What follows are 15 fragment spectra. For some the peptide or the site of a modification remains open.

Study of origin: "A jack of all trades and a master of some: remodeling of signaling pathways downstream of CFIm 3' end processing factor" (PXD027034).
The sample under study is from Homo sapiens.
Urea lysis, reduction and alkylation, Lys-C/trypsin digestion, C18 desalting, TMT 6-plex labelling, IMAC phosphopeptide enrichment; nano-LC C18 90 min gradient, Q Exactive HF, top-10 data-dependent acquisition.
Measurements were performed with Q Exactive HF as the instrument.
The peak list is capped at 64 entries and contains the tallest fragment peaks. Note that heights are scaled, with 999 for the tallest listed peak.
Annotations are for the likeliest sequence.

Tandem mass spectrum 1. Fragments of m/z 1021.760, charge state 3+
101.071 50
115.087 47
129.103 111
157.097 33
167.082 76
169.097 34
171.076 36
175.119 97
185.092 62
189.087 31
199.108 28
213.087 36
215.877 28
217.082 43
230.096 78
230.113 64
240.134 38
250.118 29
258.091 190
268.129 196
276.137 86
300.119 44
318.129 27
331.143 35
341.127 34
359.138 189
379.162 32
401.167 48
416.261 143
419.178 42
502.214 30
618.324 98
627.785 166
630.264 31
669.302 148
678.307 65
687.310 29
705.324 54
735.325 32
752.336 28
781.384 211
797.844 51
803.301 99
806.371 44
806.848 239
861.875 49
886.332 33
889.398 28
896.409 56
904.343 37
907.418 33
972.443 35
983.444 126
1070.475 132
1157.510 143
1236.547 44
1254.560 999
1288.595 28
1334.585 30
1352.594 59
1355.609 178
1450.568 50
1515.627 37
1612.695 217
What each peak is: nothing assigned
Peptide: unknown

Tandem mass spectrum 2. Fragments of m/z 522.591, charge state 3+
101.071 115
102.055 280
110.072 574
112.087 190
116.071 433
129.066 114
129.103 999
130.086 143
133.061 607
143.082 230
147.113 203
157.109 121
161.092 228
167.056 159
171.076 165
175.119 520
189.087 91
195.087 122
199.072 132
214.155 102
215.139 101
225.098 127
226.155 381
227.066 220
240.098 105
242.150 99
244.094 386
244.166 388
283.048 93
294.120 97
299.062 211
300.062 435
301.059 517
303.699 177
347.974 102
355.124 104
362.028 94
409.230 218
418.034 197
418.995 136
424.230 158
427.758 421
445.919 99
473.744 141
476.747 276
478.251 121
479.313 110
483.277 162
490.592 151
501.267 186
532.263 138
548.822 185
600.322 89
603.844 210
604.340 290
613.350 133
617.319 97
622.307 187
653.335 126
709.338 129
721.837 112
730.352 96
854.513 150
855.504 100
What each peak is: 147.113 = y_1; 244.166 = y_2; 476.747 = y_8++; 244.094 = b_2; 129.103 = y_1-H2O; 130.086 = y_1-NH3; 226.155 = y_2-H2O; 501.267 = y_5-H3PO4; 709.338 = y_6-H2O; 854.513 = y_8-H3PO4; 427.758 = y_8-H3PO4++; 532.263 = y_9-H2O++; 548.822 = y_10-H3PO4++; 653.335 = y_11-NH3++; 227.066 = b_2-NH3; 355.124 = b_3-NH3; 101.071 = imm. Q; 102.055 = imm. E; 855.504 = y_8-H3PO4 M+1
Peptide: DQQLEPKKSTS(ph)PK (likely, 65%); else DQQLEPKKS(ph)TSPK (unlikely, 20%); else DQQLEPKKST(ph)SPK (unlikely, 15%)
The fragments leave the site open.
Protein: Stromal membrane-associated protein 1 (SMAP1, Q8IYB5) | Species: Homo sapiens

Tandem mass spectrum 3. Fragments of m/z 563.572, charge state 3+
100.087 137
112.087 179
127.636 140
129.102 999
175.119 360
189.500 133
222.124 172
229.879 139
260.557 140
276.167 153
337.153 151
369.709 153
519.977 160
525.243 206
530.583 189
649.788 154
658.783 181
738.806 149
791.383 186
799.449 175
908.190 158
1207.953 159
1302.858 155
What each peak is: nothing assigned
Peptide: none found

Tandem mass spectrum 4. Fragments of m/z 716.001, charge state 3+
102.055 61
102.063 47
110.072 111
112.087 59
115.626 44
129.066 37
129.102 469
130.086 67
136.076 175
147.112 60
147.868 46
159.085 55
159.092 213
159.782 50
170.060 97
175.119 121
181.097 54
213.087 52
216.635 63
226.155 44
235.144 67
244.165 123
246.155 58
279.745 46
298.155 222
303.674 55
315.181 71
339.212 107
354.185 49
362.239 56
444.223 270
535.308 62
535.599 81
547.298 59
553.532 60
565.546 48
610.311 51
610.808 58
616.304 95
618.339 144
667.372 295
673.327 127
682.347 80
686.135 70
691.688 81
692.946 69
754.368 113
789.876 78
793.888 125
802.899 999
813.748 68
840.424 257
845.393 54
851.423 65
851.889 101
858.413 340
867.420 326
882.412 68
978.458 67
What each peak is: nothing assigned
Peptide: no confident match

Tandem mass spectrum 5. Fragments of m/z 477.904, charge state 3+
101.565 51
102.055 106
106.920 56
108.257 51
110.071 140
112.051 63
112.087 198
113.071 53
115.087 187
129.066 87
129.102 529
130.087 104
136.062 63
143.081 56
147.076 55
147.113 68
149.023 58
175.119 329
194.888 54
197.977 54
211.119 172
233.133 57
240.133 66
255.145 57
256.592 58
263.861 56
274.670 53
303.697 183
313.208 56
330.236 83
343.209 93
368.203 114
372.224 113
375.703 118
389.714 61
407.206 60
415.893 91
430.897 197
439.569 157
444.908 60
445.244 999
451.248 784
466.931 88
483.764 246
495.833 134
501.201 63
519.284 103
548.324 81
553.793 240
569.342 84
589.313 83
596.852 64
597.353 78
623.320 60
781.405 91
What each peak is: nothing assigned
Peptide: no reliable match

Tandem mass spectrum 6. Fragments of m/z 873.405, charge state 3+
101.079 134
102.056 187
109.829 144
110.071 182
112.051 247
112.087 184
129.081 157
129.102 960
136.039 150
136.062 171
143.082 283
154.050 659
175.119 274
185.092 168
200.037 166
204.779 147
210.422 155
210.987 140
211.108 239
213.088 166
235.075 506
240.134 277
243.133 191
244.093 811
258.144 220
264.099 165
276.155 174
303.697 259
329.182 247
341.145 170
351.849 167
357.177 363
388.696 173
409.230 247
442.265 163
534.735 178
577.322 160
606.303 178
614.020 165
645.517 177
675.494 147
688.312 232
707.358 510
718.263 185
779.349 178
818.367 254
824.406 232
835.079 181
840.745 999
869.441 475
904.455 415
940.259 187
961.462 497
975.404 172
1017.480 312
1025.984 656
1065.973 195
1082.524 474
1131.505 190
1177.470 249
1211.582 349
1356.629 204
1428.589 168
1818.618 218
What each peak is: nothing assigned
Peptide: none found

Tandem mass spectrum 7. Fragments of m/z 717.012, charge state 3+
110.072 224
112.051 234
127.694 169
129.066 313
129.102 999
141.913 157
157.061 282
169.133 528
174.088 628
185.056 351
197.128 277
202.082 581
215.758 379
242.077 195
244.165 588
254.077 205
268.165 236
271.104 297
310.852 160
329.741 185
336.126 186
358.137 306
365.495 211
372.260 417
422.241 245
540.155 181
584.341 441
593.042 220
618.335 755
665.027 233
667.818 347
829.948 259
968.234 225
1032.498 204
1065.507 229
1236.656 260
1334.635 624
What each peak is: nothing assigned
Peptide: unidentified

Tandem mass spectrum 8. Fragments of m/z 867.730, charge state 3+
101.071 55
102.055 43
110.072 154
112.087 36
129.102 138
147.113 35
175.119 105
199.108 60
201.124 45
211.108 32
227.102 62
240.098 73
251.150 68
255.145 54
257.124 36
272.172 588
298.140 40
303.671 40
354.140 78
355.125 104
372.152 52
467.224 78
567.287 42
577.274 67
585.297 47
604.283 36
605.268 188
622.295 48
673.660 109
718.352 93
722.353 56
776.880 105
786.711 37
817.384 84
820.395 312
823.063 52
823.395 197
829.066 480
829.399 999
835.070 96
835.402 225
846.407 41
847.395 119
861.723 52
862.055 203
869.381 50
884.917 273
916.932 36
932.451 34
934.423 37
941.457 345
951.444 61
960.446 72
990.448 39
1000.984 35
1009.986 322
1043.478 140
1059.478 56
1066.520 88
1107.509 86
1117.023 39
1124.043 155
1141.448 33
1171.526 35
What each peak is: 175.119 = y_1; 272.172 = y_2; 585.297 = y_5; 1141.448 = y_9; 869.381 = y_14++; 990.448 = y_16++; 257.124 = b_2; 372.152 = b_3; 622.295 = b_5; 951.444 = b_8; 255.145 = y_2-NH3; 567.287 = y_5-H2O; 817.384 = y_7-H3PO4; 1043.478 = y_9-H3PO4; 1171.526 = y_10-H3PO4; 776.880 = y_13-H3PO4++; 820.395 = y_14-H3PO4++; 884.917 = y_15-H3PO4++; 941.457 = y_16-H3PO4++; 1009.986 = y_17-H3PO4++; 1066.520 = y_18-H3PO4++; 1124.043 = y_19-H3PO4++; 240.098 = b_2-NH3; 354.140 = b_3-H2O; 355.125 = b_3-NH3; 467.224 = b_4-H2O; 604.283 = b_5-H2O; 605.268 = b_5-NH3; 718.352 = b_6-NH3; 846.407 = b_7-H2O; 847.395 = b_7-NH3; 934.423 = b_8-NH3; 722.353 = b_12-NH3++; 835.402 = b_14-NH3++; 916.932 = b_15-NH3++; 101.071 = a_1; 835.070 = parent-H3PO4+++; 861.723 = parent-H2O+++; 862.055 = parent-NH3+++; 199.108 = int(PE-CO); 227.102 = int(PE); 251.150 = int(LH); 102.055 = imm. E; 110.072 = imm. H; 112.087 = imm. R-NH3
Peptide: QQDLHLESPQRQPEYS(ph)PESPR (likely, 70%); else QQDLHLESPQRQPEYSPES(ph)PR (unlikely, 25%)
The fragments leave the site open.
Protein: Coiled-coil domain-containing protein 86 (CCDC86, Q9H6F5) | Species: Homo sapiens

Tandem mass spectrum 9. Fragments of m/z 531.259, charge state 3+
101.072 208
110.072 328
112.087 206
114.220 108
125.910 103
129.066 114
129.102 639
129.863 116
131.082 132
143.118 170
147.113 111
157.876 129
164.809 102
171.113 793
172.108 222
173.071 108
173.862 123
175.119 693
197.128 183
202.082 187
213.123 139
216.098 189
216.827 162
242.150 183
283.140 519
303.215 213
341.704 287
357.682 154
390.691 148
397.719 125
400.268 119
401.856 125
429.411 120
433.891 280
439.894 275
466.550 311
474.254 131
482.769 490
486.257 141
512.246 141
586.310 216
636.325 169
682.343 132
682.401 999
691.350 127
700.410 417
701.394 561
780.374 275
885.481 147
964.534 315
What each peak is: nothing assigned
Peptide: unknown

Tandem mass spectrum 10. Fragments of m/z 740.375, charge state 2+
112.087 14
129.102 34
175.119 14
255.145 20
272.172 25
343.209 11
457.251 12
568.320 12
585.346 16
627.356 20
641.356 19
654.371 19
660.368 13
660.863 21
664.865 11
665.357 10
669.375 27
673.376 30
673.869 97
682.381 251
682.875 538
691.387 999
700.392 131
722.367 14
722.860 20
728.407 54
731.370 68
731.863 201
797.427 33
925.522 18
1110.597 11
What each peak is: nothing assigned
Peptide: no reliable match

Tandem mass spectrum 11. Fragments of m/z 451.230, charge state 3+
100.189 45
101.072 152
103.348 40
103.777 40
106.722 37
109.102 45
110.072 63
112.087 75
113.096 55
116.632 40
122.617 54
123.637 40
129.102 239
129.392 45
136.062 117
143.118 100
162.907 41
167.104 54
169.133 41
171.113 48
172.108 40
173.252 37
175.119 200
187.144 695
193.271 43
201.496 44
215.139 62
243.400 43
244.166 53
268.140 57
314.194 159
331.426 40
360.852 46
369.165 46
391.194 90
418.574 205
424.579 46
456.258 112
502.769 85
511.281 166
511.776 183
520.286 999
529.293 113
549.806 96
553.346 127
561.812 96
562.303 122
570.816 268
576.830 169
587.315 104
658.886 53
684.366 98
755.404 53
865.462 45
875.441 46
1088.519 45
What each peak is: 175.119 = y_1; 391.194 = y_3; 215.139 = b_2; 587.315 = y_5-H3PO4; 684.366 = y_6-H3PO4; 755.404 = y_7-H3PO4; 456.258 = y_8-H3PO4++; 520.286 = y_9-H3PO4++; 576.830 = y_10-H3PO4++; 187.144 = a_2; 418.574 = parent-H3PO4+++; 101.072 = imm. Q; 112.087 = imm. R-NH3
Peptide: TLQRAPT(ph)ISER (probable, 95%)
Explained intensity: 48% | Bond coverage: 3 of 10 | Protein: Serine/threonine-protein kinase OSR1 (OXSR1, O95747) | Species: Homo sapiens

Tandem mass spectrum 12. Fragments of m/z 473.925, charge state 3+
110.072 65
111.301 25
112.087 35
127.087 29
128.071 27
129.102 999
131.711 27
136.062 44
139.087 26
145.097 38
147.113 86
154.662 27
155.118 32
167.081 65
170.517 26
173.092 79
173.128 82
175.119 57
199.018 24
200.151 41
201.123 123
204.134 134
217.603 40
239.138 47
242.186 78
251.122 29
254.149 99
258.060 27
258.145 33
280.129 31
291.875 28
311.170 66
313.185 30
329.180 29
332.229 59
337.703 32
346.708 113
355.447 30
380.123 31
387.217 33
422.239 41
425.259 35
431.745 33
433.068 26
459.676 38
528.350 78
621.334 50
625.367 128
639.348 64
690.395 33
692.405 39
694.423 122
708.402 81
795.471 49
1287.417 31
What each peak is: nothing assigned
Peptide: unidentified

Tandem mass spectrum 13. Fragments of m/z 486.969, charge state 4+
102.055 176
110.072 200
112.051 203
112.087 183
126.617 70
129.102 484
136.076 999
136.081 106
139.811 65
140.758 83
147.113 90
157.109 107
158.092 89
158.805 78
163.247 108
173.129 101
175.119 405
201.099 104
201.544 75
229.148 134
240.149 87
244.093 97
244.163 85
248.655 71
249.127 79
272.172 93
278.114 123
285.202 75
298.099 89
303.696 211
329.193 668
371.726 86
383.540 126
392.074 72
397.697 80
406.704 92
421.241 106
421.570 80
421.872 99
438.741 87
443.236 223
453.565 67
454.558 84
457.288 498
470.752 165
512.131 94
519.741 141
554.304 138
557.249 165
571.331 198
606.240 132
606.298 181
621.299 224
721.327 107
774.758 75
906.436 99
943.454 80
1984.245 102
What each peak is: 175.119 = y_1; 329.193 = y_3; 443.236 = y_4; 606.298 = y_5; 721.327 = y_6; 285.202 = b_2; 519.741 = b_9++; 157.109 = y_1-H2O; 158.092 = y_1-NH3; 470.752 = b_9-H3PO4++; 621.299 = b_12-H3PO4++; 102.055 = imm. E; 112.087 = imm. R-NH3; 136.076 = imm. Y
Peptide: KRKASGS(ph)ENEGDYNPGR (possible, 55%); else KRKAS(ph)GSENEGDYNPGR (possible, 40%)
The fragments leave the site open.
Protein: DNA topoisomerase 2-beta (TOP2B, Q02880) | Species: Homo sapiens

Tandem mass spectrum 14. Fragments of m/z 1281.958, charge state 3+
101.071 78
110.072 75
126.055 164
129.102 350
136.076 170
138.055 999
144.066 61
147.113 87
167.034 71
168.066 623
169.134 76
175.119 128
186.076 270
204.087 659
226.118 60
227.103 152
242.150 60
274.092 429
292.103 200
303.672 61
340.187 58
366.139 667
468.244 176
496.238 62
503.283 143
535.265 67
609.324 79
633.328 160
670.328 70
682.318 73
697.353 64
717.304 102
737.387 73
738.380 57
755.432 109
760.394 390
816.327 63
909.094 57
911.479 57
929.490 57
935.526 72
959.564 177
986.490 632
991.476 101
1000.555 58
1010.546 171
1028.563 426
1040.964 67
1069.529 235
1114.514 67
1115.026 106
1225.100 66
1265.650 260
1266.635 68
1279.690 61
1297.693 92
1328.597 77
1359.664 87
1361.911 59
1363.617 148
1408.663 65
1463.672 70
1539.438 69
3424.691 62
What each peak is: nothing assigned
Peptide: no reliable match

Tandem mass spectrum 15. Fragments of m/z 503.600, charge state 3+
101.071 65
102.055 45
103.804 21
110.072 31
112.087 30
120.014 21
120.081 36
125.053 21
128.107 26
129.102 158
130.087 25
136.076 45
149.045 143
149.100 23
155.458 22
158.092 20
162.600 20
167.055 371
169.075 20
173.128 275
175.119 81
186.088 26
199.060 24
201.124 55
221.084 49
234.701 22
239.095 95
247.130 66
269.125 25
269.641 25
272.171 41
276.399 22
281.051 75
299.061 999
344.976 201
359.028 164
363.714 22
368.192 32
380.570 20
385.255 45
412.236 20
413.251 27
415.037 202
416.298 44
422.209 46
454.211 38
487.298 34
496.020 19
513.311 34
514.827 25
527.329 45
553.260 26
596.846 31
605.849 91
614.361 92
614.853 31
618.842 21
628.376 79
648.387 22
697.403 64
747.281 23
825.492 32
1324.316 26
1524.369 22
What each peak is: nothing assigned
Peptide: no peptide assigned